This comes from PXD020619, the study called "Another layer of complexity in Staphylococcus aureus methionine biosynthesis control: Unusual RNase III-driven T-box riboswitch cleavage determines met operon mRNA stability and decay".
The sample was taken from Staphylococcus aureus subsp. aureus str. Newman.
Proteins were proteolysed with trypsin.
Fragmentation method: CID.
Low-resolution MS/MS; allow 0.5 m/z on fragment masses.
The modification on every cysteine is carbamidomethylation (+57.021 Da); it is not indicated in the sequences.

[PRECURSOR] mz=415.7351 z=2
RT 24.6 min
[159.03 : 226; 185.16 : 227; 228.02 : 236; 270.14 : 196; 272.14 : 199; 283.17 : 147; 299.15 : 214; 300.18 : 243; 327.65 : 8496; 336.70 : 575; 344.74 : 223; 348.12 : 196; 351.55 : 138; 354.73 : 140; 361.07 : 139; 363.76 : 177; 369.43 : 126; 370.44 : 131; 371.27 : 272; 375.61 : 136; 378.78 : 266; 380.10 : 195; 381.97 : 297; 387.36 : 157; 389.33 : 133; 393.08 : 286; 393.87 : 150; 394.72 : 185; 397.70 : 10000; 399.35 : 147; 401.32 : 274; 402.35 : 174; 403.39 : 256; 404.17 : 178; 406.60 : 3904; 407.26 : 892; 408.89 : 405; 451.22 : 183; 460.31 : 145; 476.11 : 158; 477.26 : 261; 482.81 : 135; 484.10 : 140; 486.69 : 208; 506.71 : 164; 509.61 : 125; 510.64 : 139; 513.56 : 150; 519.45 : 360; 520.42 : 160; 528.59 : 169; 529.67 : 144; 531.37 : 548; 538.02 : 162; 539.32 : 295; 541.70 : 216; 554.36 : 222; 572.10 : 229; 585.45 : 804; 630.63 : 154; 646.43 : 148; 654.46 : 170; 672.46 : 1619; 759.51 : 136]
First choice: unassigned
Precursor neutral mass: 829.456 Da